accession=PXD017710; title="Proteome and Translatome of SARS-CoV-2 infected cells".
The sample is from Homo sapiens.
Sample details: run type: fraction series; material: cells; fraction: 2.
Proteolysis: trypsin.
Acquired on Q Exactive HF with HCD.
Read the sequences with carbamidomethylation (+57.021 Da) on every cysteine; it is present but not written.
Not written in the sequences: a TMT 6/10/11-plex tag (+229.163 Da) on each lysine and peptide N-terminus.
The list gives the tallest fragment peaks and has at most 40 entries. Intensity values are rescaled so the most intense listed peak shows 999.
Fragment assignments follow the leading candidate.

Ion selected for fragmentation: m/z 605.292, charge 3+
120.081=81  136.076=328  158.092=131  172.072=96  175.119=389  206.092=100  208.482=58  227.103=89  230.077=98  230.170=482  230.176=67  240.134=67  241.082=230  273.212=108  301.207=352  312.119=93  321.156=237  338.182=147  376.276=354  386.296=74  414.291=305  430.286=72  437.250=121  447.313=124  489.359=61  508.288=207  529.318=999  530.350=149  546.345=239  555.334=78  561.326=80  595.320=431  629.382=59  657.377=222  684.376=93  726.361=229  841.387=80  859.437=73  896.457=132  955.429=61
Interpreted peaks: 175.12 y1 +R, 338.18 y2 +Y, 437.25 y3 +V, 508.29 y4 +A, 595.32 y5 +S, 726.36 y6 +M, 841.39 y7 +D, 955.43 y8 +N, 301.21 b1 +A, 414.29 b2 +L, 529.32 b3 +D, 657.38 b4 +Q, 859.44 b6 +SD, 158.09 y1-17, 321.16 y2-17, 273.21 a1, 386.30 a2, 629.38 a4, 230.08 internal DN, 136.08 immonium Y, 230.17 tag ion
Proposed sequence: ALDQSDNDMSAVYR
Posterior probability: 99%
Modifications: only the fixed ones; Formula: C72[13C]4H121N20[15N]O28S; Monoisotopic mass: 1812.8515 Da; Backbone bonds with an ion: 12 of 13; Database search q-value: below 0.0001; Order taken from the database: S5-D6